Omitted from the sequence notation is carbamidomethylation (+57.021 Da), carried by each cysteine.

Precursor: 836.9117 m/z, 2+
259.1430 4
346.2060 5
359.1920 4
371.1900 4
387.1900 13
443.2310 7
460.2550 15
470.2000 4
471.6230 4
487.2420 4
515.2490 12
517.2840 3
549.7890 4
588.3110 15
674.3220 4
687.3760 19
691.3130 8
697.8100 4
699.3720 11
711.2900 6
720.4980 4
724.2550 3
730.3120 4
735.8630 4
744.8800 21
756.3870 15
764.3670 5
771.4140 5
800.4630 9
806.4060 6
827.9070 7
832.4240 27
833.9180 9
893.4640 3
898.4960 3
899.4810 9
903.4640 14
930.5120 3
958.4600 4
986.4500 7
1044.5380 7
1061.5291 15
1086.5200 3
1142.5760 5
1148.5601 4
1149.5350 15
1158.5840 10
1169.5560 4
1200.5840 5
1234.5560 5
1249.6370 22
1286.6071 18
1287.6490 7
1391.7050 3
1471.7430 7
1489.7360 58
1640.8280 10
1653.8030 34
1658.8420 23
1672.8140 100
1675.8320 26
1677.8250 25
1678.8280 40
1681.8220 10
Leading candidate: SGLEQNDEIVQNAQK
Confidence: confident, 99%
PTMs: none | Chemical formula: C68H113N21O28 | Mass error: +1.5 ppm | Share of listed intensity explained: 30% | Backbone bonds with an ion: 8 of 14 | From protein: UDP-glycosyltransferase (Fjoh_0303, A5FN72) | Species: Flavobacterium johnsoniae
Fragment matches:
259.1430 4 none
346.2060 5 y3
359.1920 4 a4
371.1900 4 none
387.1900 13 b4
443.2310 7 y4-NH3
460.2550 15 y4
470.2000 4 none
471.6230 4 none
487.2420 4 none
515.2490 12 b5
517.2840 3 none
549.7890 4 none
588.3110 15 y5
674.3220 4 none
687.3760 19 y6
691.3130 8 none
697.8100 4 none
699.3720 11 none
711.2900 6 none
720.4980 4 none
724.2550 3 none
730.3120 4 none
735.8630 4 none
744.8800 21 none
756.3870 15 none
764.3670 5 none
771.4140 5 none
800.4630 9 y7
806.4060 6 none
827.9070 7 p-H2O++
832.4240 27 none
833.9180 9 none
893.4640 3 none
898.4960 3 none
899.4810 9 none
903.4640 14 none
930.5120 3 none
958.4600 4 none
986.4500 7 b9
1044.5380 7 y9
1061.5291 15 none
1086.5200 3 none
1142.5760 5 none
1148.5601 4 none
1149.5350 15 none
1158.5840 10 y10
1169.5560 4 none
1200.5840 5 none
1234.5560 5 none
1249.6370 22 none
1286.6071 18 none
1287.6490 7 none
1391.7050 3 none
1471.7430 7 none
1489.7360 58 none
1640.8280 10 none
1653.8030 34 none
1658.8420 23 none
1672.8140 100 p
1675.8320 26 none
1677.8250 25 none
1678.8280 40 none
1681.8220 10 none

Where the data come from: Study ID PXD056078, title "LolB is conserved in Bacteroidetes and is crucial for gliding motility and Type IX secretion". In terms of species, the sample is from Flavobacterium johnsoniae. The peptides come from proteins digested with trypsin. Mass spectrometer used: timsTOF Pro.